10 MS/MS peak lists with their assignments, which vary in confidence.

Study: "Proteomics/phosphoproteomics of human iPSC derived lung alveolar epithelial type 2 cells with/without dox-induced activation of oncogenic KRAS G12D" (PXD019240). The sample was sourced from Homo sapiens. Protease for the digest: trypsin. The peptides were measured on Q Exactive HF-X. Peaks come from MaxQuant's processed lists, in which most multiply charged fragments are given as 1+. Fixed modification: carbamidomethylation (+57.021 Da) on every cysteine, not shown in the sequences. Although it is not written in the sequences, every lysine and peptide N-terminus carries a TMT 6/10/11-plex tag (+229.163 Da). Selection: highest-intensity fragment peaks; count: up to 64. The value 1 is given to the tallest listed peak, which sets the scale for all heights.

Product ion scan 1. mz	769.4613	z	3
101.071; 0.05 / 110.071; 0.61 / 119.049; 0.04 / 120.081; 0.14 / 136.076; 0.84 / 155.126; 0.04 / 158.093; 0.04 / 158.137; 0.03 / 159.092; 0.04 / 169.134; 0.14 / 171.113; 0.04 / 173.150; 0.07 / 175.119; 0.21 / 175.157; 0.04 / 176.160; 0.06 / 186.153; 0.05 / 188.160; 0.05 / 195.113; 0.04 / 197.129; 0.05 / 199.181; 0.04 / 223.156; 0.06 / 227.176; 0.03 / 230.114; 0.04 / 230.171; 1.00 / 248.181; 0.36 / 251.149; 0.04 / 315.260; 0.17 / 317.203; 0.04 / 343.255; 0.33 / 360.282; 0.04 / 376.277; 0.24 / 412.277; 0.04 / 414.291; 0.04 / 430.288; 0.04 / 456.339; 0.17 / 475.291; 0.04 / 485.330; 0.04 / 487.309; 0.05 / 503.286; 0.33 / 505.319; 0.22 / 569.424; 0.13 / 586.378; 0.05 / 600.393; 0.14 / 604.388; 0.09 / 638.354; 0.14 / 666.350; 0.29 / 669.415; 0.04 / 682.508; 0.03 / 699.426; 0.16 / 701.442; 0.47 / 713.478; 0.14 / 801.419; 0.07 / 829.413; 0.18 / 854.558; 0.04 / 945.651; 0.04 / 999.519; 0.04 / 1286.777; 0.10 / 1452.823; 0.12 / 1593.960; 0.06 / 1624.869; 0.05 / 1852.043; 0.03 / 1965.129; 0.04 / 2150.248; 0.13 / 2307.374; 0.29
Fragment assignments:
* 175.119 = y1
* 1452.823 = y11
* 1624.869 = y13
* 343.255 = b1
* 456.339 = b2
* 569.424 = b3
* 682.508 = b4
* 854.558 = b6
* 158.093 = y1-17
* 315.260 = a1
* 120.081 = Imm-F
* 230.171 = whole tag
Peptide matches:
1. LLLIGDSGVGKTCVLFR (prob. 0.90)

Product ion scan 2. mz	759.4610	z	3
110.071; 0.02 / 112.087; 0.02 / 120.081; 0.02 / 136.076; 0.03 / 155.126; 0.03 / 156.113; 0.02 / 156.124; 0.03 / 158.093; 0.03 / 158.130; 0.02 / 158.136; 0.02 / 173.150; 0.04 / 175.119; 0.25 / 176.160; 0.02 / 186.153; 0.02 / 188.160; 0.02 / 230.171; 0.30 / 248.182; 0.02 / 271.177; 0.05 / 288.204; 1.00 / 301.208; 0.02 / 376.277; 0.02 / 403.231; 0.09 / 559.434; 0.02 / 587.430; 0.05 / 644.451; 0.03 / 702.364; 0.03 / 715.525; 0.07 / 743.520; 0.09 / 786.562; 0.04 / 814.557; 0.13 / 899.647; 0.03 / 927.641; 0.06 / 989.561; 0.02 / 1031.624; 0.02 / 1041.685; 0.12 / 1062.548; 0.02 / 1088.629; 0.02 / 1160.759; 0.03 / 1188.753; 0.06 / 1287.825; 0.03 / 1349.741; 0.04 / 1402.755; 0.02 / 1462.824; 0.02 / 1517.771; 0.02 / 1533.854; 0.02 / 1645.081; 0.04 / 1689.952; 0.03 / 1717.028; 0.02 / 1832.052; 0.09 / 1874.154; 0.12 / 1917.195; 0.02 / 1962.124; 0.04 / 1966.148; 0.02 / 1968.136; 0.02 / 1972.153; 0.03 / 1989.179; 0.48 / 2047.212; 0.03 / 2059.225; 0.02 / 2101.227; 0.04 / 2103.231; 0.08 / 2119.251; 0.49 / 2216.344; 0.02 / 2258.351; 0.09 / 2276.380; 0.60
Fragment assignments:
* 175.119 = y1
* 288.204 = y2
* 403.231 = y3
* 989.561 = y6
* 1088.629 = y7
* 1349.741 = y9
* 1462.824 = y10
* 1533.854 = y11
* 1689.952 = y13
* 587.430 = b1
* 644.451 = b2
* 743.520 = b3
* 814.557 = b4
* 927.641 = b5
* 1041.685 = b6
* 1188.753 = b7
* 1287.825 = b8
* 1645.081 = b9
* 1874.154 = b11
* 1989.179 = b12
* 158.093 = y1-17
* 271.177 = y2-17
* 1972.153 = b12-17
* 559.434 = a1
* 715.525 = a3
* 786.562 = a4
* 899.647 = a5
* 1160.759 = a7
* 2276.380 = p
* 702.364 = int. KNDD
* 112.087 = Imm-R-17
* 120.081 = Imm-F
* 230.171 = whole tag
Peptide matches:
1. KGVAINFVKNDDIR (prob. 0.99)

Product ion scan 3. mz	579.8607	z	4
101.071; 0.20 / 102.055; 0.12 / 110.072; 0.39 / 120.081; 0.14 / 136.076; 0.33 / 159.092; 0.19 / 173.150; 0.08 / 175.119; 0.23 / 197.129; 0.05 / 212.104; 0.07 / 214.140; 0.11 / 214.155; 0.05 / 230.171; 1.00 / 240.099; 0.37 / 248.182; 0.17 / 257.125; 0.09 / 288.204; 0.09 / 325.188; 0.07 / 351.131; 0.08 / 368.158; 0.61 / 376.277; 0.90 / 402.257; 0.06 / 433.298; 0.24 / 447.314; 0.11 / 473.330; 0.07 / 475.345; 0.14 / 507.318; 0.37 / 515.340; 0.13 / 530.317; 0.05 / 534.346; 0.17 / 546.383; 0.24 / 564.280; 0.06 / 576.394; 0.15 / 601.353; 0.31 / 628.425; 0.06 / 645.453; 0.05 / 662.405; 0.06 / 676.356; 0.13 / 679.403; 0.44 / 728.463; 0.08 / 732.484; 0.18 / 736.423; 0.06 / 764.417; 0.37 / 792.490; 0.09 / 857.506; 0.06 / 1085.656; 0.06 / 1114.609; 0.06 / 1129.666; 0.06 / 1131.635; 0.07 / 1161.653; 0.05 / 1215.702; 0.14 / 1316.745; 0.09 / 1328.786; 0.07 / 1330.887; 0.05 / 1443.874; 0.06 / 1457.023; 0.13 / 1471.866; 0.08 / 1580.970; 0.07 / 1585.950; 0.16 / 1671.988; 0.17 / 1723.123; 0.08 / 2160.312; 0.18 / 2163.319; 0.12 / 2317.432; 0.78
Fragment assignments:
* 376.277 = y1
* 433.298 = y2
* 546.383 = y3
* 645.453 = y4
* 732.484 = y5
* 1330.887 = y9
* 1114.609 = b8
* 1471.866 = b9
* 1671.988 = b11
* 628.425 = y4-17
* 1443.874 = a9
* 101.071 = Imm-Q
* 102.055 = Imm-E
* 230.171 = whole tag
Peptide matches:
1. RLQEETGAKISVLGK (prob. 0.99)

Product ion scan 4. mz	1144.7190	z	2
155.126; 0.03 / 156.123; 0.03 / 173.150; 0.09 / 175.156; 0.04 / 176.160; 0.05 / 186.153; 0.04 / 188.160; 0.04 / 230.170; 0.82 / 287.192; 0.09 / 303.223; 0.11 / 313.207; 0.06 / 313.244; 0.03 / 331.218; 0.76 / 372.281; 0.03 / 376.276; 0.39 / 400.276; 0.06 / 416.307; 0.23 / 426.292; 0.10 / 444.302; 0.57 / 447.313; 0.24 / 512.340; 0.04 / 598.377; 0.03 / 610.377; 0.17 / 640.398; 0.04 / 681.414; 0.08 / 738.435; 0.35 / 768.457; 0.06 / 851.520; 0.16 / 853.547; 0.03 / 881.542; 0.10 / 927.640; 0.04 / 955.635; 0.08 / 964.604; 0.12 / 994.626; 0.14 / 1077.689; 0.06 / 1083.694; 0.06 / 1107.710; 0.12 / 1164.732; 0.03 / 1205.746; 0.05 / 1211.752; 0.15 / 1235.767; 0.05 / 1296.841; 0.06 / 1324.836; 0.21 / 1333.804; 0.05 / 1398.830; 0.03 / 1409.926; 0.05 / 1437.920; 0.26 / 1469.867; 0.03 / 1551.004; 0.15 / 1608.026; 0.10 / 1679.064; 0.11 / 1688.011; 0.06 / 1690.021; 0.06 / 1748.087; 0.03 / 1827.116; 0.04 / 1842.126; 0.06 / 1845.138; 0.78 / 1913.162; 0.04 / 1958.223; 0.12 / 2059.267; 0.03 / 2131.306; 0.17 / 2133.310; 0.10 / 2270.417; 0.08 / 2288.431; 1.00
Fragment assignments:
* 376.276 = y1
* 447.313 = y2
* 610.377 = y3
* 681.414 = y4
* 738.435 = y5
* 851.520 = y6
* 964.604 = y7
* 1077.689 = y8
* 1205.746 = y9
* 1333.804 = y10
* 1748.087 = y12
* 1845.138 = y13
* 1958.223 = y14
* 331.218 = b1
* 444.302 = b2
* 598.377 = b4
* 955.635 = b5
* 1083.694 = b6
* 1211.752 = b7
* 1324.836 = b8
* 1437.920 = b9
* 1551.004 = b10
* 1608.026 = b11
* 1679.064 = b12
* 1842.126 = b13
* 1913.162 = b14
* 426.292 = b2-18
* 303.223 = a1
* 416.307 = a2
* 927.640 = a5
* 1296.841 = a8
* 1409.926 = a9
* 2288.431 = p
* 512.340 = int. PGK
* 640.398 = int. PGKQ
* 768.457 = int. PGKQQ
* 881.542 = int. PGKQQL
* 230.170 = whole tag
Peptide matches:
1. TIPGKQQLLIGAYAK (prob. 0.99)

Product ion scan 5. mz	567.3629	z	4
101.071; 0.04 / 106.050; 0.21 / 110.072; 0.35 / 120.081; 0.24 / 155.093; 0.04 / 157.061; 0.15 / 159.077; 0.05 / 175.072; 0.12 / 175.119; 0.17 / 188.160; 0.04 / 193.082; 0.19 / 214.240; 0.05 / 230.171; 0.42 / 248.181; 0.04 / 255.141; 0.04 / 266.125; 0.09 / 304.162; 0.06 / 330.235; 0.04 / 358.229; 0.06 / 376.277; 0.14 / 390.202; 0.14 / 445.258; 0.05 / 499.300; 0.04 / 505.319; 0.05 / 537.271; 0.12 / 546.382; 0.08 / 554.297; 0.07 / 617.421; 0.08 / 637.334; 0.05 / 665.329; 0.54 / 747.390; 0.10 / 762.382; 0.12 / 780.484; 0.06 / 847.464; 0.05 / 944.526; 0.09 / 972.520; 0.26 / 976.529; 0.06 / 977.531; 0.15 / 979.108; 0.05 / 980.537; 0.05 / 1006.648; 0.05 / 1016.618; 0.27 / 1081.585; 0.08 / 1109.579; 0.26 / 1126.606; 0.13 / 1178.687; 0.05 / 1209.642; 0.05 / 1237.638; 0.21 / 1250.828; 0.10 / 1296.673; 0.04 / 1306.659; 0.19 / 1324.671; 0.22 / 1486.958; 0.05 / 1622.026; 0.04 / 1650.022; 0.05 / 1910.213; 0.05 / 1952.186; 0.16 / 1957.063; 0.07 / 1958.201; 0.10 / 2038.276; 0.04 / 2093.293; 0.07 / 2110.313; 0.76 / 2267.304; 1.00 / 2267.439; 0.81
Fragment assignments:
* 376.277 = y1
* 546.382 = y3
* 617.421 = y4
* 780.484 = y5
* 1250.828 = y7
* 358.229 = b1
* 445.258 = b2
* 1016.618 = b5
* 1486.958 = b7
* 1650.022 = b8
* 330.235 = a1
* 1622.026 = a8
* 101.071 = Imm-Q
* 230.171 = whole tag
Peptide matches:
1. QSKVDKLYAGLK (prob. 0.90)

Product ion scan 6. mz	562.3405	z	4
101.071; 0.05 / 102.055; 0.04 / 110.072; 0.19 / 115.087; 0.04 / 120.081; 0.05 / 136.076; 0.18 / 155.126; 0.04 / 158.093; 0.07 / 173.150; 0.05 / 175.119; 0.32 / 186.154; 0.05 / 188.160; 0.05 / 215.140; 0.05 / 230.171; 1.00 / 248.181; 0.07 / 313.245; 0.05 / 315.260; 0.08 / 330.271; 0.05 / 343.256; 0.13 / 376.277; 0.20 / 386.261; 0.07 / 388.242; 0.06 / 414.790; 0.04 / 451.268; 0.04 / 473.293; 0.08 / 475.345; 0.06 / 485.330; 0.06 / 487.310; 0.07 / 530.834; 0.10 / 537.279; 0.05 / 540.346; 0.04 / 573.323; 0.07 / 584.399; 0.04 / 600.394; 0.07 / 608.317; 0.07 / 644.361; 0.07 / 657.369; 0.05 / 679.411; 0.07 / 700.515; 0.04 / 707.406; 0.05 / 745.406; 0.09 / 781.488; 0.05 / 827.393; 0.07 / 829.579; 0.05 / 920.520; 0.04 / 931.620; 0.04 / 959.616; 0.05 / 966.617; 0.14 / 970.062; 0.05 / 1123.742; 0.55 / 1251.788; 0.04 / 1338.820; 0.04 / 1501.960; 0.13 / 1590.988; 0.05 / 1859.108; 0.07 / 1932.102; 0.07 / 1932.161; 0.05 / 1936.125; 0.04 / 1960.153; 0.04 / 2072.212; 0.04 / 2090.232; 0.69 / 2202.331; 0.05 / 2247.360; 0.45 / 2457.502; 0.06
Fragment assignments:
* 175.119 = y1
* 657.369 = y6
* 343.256 = b1
* 700.515 = b2
* 414.790 = b3^2
* 959.616 = b4
* 158.093 = y1-17
* 315.260 = a1
* 931.620 = a4
* 101.071 = Imm-Q
* 230.171 = whole tag
Peptide matches:
1. LKQMWKSPNGTIR (prob. 0.85)
2. something else (prob. 0.15)

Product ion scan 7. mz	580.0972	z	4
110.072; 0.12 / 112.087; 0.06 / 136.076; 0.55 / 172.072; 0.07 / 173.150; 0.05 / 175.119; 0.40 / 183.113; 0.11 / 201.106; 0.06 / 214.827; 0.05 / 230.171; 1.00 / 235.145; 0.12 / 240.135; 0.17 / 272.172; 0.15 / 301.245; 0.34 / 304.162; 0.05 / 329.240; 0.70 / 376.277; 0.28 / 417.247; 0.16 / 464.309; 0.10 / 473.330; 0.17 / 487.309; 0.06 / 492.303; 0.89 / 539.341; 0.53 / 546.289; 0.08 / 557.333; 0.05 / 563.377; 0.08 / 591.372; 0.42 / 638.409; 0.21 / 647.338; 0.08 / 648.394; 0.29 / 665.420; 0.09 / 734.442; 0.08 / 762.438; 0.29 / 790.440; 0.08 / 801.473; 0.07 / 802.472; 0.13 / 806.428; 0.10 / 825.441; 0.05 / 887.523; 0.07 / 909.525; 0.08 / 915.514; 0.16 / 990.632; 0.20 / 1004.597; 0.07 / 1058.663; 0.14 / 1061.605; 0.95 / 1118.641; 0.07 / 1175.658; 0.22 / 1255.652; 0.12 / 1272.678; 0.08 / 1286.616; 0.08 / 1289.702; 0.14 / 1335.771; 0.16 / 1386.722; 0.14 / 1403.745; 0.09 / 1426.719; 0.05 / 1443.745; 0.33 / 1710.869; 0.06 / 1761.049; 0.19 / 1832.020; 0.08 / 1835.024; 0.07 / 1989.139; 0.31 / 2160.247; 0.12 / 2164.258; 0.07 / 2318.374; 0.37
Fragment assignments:
* 376.277 = y1
* 473.330 = y2
* 990.632 = y6
* 1761.049 = y11
* 1989.139 = y13
* 329.240 = b1
* 557.333 = b3
* 487.309 = y6-17^2
* 301.245 = a1
* 112.087 = Imm-R-17
* 136.076 = Imm-Y
* 230.171 = whole tag
Peptide matches:
1. VPMPSNKDYVVRPK (prob. 0.65)
2. something else (prob. 0.35)

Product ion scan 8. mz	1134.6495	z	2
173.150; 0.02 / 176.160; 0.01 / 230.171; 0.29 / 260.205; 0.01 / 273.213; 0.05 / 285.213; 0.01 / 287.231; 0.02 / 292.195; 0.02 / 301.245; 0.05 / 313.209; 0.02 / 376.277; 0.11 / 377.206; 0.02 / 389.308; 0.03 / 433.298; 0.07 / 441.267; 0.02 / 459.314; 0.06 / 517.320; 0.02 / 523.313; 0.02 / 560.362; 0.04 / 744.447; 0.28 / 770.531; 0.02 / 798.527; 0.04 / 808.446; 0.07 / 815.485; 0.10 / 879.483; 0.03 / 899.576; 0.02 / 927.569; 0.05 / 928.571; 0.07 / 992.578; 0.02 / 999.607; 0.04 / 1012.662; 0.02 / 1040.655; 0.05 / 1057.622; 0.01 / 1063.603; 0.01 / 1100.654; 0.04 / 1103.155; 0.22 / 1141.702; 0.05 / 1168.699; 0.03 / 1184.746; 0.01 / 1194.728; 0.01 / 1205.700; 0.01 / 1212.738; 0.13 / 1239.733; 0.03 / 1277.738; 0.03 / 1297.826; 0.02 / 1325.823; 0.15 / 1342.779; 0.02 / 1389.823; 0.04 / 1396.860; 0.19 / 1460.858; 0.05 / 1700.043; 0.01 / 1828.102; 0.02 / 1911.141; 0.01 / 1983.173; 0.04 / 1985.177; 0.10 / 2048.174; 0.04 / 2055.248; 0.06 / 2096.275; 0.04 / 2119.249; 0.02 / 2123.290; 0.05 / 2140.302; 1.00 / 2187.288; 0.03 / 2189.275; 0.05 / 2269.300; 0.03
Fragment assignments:
* 376.277 = y1
* 523.313 = y2
* 808.446 = y5
* 879.483 = y6
* 1063.603 = y8
* 1277.738 = y10
* 377.206 = b1
* 1205.700 = b6
* 1389.823 = b8
* 1460.858 = b9
* 459.314 = y2-64
* 560.362 = y3-64
* 744.447 = y5-64
* 815.485 = y6-64
* 928.571 = y7-64
* 999.607 = y8-64
* 1100.654 = y9-64
* 1342.779 = y11-64
* 1700.043 = y12-64
* 1828.102 = y13-64
* 441.267 = b2-64
* 798.527 = b3-64
* 927.569 = b4-64
* 1040.655 = b5-64
* 1141.702 = b6-64
* 1212.738 = b7-64
* 1325.823 = b8-64
* 1396.860 = b9-64
* 230.171 = whole tag
Peptide matches:
1. M(ox)QKEITALAPSTM(ox)K (prob. 0.90)

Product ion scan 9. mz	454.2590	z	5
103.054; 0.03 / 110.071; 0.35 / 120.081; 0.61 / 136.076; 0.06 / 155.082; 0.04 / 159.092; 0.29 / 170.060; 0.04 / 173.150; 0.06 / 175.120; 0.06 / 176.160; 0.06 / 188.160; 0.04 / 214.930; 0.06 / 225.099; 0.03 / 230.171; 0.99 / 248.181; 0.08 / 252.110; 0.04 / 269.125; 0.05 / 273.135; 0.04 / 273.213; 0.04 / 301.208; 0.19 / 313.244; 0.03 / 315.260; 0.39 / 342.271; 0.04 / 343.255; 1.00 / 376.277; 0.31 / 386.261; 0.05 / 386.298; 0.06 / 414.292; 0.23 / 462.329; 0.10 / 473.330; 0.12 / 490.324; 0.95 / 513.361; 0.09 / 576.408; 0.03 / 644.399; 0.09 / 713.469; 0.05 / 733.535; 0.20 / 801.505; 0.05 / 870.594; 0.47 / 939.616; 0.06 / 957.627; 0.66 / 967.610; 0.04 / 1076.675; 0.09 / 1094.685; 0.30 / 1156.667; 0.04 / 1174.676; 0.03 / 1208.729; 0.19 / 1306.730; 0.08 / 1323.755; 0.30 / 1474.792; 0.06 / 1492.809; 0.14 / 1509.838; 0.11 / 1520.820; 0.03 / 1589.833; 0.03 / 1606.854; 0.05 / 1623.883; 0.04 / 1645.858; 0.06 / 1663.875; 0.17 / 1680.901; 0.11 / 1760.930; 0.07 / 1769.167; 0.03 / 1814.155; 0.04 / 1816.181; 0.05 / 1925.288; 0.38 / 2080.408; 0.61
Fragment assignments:
* 376.277 = y1
* 733.535 = y2
* 870.594 = y3
* 957.627 = y4
* 1094.685 = y5
* 1208.729 = y6
* 1323.755 = y7
* 1509.838 = y8
* 1623.883 = y9
* 1680.901 = y10
* 343.255 = b1
* 490.324 = b2
* 644.399 = b4
* 939.616 = y4-18
* 1076.675 = y5-18
* 1306.730 = y7-17
* 1492.809 = y8-17
* 1606.854 = y9-17
* 1663.875 = y10-17
* 1760.930 = y11-17
* 315.260 = a1
* 462.329 = a2
* 155.082 = int. PG
* 225.099 = int. HS
* 252.110 = int. NH
* 269.125 = int. PGN
* 110.071 = Imm-H
* 120.081 = Imm-F
* 159.092 = Imm-W
* 230.171 = whole tag
Peptide matches:
1. IFPGNWDNHSHKK (prob. 0.99)

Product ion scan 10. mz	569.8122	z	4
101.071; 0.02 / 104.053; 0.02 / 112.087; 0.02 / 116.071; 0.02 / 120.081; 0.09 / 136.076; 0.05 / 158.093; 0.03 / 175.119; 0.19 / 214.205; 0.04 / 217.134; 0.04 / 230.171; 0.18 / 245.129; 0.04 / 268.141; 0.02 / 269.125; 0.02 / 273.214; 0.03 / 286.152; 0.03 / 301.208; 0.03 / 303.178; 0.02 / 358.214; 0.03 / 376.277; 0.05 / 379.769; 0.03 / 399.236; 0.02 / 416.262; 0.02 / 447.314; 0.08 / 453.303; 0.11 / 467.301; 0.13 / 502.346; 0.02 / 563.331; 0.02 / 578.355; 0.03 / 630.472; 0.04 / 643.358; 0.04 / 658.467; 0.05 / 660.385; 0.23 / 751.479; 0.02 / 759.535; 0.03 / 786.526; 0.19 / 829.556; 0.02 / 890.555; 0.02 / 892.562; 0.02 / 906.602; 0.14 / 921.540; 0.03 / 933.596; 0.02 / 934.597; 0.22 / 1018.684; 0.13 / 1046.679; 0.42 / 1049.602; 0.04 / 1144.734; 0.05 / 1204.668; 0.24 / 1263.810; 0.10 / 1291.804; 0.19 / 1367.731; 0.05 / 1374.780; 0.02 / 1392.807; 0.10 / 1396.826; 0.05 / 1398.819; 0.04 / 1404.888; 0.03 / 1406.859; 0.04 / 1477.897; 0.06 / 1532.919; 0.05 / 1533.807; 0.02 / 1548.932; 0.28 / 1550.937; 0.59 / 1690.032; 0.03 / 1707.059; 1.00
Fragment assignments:
* 376.277 = y1
* 447.314 = y2
* 578.355 = y3
* 829.556 = b3
* 1204.668 = b6
* 1367.731 = b7
* 1533.807 = b9-18
* 104.053 = Imm-M
* 120.081 = Imm-F
* 136.076 = Imm-Y
* 230.171 = whole tag
Peptide matches:
1. KLEMEDYPSFMAK (prob. 0.90)